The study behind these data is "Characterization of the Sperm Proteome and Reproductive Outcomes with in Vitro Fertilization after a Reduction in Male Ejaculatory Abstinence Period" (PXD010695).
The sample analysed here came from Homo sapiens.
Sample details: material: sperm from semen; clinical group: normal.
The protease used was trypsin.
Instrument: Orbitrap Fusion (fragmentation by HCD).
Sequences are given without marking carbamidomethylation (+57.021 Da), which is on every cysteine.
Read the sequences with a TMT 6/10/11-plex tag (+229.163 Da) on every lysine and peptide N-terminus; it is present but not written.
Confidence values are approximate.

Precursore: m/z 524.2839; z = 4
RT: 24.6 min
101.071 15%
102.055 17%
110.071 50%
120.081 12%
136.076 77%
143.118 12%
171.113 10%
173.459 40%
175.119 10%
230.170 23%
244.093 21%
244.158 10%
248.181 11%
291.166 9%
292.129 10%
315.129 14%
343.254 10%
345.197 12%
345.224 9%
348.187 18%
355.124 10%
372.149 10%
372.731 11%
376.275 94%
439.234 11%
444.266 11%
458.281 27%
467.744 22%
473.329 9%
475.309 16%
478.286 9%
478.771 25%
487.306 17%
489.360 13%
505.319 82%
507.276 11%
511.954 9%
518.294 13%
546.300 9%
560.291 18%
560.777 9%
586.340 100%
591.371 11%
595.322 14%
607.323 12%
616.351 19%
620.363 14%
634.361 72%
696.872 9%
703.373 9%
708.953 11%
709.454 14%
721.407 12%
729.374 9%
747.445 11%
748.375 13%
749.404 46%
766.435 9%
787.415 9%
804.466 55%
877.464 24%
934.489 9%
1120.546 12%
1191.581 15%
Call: IDQYQGADAVGLEEK
Probability correct: 0.99
PTMs: only the fixed ones
Explained intensity: 62%
Bond coverage: 13 of 14
Protein: Thioredoxin-like protein 1 (TXNL1, O43396)
Organism: Homo sapiens
Precursor neutral mass: 2093.106 Da
Residues whose order the peaks leave open: A7-D8
Peak identities: imm. Q at 101.071, imm. E at 102.055, imm. Y at 136.076, int(AV-CO) at 143.118, int(AV) at 171.113, whole tag at 230.170, int(DQ) at 244.093, y2-H2O^2 at 244.158, int(QY) at 292.129, int(GADA) at 315.129, b1 at 343.254, int(QGAD) at 372.149, y1 at 376.275, b2 at 458.281, y2-H2O at 487.306, y2 at 505.319, b3 at 586.340, y3-H2O at 616.351, y3 at 634.361, a4 at 721.407, y4 at 747.445, b4 at 749.404, y5 at 804.466, b5 at 877.464, b6 at 934.489, b8 at 1120.546, b9 at 1191.581